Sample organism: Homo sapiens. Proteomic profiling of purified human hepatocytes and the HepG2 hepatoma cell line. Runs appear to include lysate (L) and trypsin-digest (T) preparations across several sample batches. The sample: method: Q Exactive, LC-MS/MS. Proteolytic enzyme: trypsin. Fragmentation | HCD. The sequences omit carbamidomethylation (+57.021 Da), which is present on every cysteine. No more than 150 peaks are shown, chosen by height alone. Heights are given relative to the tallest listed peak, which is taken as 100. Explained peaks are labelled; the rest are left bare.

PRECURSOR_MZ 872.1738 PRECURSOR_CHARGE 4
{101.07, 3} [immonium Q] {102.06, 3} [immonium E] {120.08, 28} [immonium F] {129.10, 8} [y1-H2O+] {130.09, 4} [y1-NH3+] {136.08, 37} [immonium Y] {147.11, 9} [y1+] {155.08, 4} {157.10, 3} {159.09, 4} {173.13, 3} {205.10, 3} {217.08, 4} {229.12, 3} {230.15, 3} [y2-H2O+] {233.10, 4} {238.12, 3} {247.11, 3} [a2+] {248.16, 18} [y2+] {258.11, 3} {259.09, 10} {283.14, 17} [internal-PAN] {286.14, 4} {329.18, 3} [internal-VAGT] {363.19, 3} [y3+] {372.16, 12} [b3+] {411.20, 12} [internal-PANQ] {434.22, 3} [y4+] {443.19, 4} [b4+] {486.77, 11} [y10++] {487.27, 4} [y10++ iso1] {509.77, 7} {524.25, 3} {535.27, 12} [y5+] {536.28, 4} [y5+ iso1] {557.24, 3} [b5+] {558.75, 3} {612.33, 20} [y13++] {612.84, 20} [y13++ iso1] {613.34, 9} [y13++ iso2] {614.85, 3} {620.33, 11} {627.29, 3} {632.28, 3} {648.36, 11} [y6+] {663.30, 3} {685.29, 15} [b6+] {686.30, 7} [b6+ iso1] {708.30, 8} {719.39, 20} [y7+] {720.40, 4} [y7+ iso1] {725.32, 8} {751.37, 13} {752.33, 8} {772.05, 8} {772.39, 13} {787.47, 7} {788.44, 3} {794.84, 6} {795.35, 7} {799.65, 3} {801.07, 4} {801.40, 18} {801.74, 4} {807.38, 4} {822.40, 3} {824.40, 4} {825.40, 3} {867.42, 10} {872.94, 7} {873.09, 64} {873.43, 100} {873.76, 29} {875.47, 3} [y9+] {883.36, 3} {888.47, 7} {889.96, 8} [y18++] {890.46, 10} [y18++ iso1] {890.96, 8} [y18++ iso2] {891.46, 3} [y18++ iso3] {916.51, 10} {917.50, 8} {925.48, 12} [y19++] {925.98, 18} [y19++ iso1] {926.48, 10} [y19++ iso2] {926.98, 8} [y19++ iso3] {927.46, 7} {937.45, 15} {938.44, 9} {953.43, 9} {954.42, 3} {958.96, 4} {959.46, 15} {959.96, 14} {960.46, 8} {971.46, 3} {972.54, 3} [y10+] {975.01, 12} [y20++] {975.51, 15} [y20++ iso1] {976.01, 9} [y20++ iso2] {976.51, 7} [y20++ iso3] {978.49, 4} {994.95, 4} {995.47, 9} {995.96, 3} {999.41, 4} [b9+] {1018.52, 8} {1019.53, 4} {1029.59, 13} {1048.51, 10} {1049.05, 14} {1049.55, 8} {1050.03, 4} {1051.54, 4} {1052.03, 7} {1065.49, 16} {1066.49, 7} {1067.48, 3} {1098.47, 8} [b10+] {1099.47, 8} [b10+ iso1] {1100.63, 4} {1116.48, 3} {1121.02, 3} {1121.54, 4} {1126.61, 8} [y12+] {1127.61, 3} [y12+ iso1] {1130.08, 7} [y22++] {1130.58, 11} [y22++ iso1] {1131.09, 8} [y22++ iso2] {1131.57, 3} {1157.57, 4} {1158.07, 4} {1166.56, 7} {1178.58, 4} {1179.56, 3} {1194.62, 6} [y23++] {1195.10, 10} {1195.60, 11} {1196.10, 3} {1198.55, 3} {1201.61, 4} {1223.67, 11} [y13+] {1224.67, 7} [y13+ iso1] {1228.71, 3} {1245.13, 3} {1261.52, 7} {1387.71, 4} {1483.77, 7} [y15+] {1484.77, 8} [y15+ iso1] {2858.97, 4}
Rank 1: [Gln->pyro-Glu]-QYPANQGQEVEYFVAGTHPYPPGPGVALTADTK
How sure: confident
Modifications: cyclisation to pyroglutamate on the N-terminus
Formula: C159H229N39O50
Calculated mass: 3484.6575 Da
Precursor error: +2.4 ppm
Intensity explained: 42%
Protein: Pleiotropic regulator 1 (PLRG1, O43660)
Taxon: Homo sapiens
Probably mixed in: TMTSEIASQEEGATIQWMSSVEAK [z=3] - 233.10 -> b2+, 620.33 -> y6+, 663.30 -> b6+, 751.37 -> y7+, 937.45 -> y8+, 1178.58 -> y10+